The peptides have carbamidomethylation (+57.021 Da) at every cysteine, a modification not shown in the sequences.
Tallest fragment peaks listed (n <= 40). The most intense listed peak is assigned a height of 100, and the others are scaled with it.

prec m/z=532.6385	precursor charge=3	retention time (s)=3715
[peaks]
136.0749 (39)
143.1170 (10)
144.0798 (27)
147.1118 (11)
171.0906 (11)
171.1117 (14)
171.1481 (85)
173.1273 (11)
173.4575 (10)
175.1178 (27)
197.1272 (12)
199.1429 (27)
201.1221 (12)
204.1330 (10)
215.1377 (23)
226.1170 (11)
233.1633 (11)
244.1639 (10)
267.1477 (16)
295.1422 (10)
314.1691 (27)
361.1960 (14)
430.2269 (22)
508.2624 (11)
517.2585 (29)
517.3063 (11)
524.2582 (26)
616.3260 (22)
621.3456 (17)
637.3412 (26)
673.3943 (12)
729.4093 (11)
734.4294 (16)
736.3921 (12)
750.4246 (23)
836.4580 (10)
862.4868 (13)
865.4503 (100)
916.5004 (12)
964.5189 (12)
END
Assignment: VPTANLASILVSPEGK 90%
Elemental formula: C71H122N18O23
Precursor mass error: +0.4 ppm
Cleavages seen: 7 of 15
Stretches of unproven order: V1-P2, T3-I9, P13-E14
Interpreted peaks: y(1) at 147.11, b(2) at 197.13, y(2) at 204.13, y(4) at 430.23, y(5) at 517.26, y(6) at 616.33, y(7) at 729.41, b(8)-H2O at 736.39

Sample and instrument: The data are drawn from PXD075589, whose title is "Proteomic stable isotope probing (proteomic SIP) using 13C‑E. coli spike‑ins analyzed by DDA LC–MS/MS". Experimental condition: organism: mouse gut microbiome with Escherichia coli spike-in; material: feces peptides spiked with E. coli peptides; treatment: 13C-labeled E. coli peptide spike-in; dose: 50 atom% 13C. Digestion was done with trypsin. These are HCD spectra acquired on Orbitrap Fusion.